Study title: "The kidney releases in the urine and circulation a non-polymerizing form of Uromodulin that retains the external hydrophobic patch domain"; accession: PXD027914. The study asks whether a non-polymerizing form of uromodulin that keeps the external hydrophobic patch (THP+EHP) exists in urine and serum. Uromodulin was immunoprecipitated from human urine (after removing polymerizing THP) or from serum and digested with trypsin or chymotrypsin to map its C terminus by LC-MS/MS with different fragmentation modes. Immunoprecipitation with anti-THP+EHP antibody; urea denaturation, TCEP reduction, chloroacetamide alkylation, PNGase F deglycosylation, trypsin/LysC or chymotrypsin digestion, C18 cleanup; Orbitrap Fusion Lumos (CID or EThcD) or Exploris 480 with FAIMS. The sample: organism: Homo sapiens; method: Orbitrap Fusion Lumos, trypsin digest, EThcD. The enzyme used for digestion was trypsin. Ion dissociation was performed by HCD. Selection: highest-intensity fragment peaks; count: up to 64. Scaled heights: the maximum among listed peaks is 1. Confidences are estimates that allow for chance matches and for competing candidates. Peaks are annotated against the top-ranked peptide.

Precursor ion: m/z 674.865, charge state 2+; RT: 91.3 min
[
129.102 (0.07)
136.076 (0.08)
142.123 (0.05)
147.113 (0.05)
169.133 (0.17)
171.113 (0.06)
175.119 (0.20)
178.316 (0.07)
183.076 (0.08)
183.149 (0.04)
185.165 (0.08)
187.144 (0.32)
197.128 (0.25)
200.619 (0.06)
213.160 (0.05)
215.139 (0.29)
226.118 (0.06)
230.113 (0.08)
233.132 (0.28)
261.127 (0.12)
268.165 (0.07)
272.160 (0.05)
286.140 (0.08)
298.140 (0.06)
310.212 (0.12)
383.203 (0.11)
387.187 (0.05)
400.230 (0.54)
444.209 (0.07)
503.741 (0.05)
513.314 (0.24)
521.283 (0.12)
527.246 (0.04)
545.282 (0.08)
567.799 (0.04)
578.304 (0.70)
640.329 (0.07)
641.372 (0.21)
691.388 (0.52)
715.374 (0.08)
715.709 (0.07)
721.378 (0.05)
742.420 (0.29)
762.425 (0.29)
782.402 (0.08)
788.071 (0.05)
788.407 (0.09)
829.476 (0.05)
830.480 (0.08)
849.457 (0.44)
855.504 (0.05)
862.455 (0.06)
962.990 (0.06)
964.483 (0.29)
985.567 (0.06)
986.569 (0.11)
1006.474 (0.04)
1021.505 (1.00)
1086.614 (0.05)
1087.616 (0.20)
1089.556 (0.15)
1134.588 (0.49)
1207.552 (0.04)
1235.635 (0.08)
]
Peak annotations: 171.113 internal-LG, 175.119 y1, 187.144 a2, 197.128 b2-H2O, 215.139 b2, 272.160 internal-TLG, 286.140 internal-LGD, 310.212 b3-H2O, 387.187 internal-TLGD, 521.283 y5, 567.799 y12++, 578.304 y6, 640.329 b7-H2O, 691.388 y7, 762.425 y8, 849.457 y9, 964.483 y10, 1021.505 y11, 1134.588 y12, 1235.635 y13
Peptide call: LTLGDSALGGAAFR
Est. probability: 99%
Chemical formula: C59H97N17O19 | Theoretical neutral mass: 1347.7147 Da | Intensity explained: 55% | Cleavages seen: 10 of 13 | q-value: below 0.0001 | Precursor neutral mass: 1347.715 Da | Residues the ladder does not order: G10-F13